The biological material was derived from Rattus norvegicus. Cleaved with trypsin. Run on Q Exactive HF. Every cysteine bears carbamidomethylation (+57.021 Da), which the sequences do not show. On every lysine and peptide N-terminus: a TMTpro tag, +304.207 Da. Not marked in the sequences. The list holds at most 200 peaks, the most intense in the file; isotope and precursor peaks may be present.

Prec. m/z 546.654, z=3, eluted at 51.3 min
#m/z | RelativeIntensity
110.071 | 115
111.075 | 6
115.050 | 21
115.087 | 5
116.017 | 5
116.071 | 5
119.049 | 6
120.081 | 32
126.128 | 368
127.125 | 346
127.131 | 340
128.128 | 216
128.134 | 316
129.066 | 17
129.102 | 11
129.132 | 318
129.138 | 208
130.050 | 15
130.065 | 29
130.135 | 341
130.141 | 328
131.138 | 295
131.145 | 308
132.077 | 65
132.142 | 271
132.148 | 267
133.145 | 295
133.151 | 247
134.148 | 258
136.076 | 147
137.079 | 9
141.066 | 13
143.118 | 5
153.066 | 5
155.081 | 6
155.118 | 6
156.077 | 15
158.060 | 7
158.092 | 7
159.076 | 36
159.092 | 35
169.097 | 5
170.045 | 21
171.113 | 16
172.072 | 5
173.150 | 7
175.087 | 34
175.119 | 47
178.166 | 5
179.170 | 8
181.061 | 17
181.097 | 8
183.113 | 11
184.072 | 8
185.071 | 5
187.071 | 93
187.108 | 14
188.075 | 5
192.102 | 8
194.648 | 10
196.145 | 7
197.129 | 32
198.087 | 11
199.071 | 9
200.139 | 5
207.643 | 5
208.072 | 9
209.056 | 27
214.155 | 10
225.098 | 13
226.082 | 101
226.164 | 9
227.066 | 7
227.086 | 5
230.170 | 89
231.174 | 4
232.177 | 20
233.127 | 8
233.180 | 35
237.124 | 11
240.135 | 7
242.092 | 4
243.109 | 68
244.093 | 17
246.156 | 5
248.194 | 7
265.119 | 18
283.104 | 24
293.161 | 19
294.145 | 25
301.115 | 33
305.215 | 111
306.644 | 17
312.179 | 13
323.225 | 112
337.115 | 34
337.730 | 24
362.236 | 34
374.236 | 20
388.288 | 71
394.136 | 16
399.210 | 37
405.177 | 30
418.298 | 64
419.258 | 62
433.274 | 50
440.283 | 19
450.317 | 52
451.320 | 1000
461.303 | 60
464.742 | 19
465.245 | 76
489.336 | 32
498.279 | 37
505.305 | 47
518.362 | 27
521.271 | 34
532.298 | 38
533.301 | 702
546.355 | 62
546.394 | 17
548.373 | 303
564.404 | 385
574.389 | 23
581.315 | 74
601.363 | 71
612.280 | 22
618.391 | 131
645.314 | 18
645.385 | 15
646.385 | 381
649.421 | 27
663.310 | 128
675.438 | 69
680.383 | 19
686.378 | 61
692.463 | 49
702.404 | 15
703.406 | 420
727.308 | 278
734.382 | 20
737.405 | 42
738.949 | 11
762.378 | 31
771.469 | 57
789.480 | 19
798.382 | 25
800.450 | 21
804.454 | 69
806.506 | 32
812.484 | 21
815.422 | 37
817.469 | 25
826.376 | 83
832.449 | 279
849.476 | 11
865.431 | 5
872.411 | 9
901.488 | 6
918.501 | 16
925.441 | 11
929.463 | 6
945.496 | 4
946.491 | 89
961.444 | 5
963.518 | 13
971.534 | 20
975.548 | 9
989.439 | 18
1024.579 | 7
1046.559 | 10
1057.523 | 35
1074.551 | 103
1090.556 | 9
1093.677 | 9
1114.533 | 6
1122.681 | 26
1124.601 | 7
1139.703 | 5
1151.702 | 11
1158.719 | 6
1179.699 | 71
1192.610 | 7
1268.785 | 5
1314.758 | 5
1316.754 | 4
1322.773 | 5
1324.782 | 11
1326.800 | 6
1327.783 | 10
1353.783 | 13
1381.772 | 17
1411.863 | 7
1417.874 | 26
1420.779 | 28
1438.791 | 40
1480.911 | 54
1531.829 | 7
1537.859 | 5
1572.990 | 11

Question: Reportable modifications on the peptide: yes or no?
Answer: No, nothing to report.

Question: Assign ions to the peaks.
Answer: y1 at 451.320, y1++ at 226.164, y2 at 564.404, y3 at 692.463, y4 at 806.506, b1 at 362.236, b2 at 419.258, b3 at 533.301, b4 at 646.385, b5 at 703.406, b6 at 832.449, b7 at 946.491, b8 at 1074.551, y2-H2O at 546.394, y3-NH3 at 675.438, y4-NH3 at 789.480, y6-NH3 at 975.548, b5-NH3 at 686.378, b6-NH3 at 815.422, b7-NH3 at 929.463, b8-NH3 at 1057.523, a3 at 505.305, a4 at 618.391, a6 at 804.454, a7 at 918.501, a8 at 1046.559, int(LG-CO) at 143.118, int(GE-CO) at 159.076, int(LG) at 171.113, int(GN) at 172.072, int(GE) at 187.071, int(EN-H2O) at 226.082, int(NQ) at 243.109, int(EN) at 244.093, int(GEN-H2O) at 283.104, int(GEN) at 301.115, cleaved tag at 305.215, reporter at 126.128, reporter at 127.125, reporter at 127.131, reporter at 128.128, reporter at 128.134, reporter at 129.132, reporter at 129.138, reporter at 130.135, reporter at 130.141, reporter at 131.138, reporter at 131.145, reporter at 132.142, reporter at 132.148, reporter at 133.145, reporter at 133.151, reporter at 134.148, int(GE) M+1 at 188.075, int(EN-H2O) M+1 at 227.086

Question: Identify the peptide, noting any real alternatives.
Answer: GGNLGENQIK
Match probability: 99%

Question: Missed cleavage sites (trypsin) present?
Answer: There are none.

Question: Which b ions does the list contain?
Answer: b1, b2, b3, b4, b5, b6, b7 and b8.

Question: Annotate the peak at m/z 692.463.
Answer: The signal at m/z 692.463 corresponds to y3, namely the last 3 residues (QIK), charge 1+.

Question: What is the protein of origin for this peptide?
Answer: Non-muscle caldesmon (Cald1, Q62736), residues 193 to 202.